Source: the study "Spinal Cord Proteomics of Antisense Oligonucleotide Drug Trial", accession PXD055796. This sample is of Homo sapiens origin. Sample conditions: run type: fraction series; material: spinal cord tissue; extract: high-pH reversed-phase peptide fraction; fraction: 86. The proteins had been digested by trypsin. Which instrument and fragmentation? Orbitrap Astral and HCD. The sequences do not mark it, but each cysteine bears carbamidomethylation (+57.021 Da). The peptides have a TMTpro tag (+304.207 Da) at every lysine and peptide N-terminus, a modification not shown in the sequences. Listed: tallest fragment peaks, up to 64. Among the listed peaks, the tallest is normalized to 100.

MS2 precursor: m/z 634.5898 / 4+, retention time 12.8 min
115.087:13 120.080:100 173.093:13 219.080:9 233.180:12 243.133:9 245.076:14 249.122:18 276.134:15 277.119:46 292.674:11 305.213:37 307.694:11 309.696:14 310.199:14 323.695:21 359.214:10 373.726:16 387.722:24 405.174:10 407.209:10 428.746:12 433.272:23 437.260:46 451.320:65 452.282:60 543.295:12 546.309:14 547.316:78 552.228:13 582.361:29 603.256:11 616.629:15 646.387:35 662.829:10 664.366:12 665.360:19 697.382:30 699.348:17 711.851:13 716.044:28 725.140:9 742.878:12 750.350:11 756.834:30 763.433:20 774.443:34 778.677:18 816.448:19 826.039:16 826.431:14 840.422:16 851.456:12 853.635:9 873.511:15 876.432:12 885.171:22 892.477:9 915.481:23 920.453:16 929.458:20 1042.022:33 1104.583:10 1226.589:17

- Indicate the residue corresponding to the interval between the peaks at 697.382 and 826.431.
  Gap: 129.049 | Match: glutamate (E) | Residue mass: 129.043

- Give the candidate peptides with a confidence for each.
  QNVQVFEFQLTAEDMK (99%)

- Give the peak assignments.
  imm(F) at 120.080; intact tag at 305.213; int. EFQ at 405.174; b1 at 433.272; y1 at 451.320; b2 at 547.316; y2 at 582.361; b3 at 646.387; y3 at 697.382; b4 at 774.443; y4 at 826.431; b5 at 873.511

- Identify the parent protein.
  Aldo-keto reductase family 1 member C3 (AKR1C3, P42330), residues 279 to 294.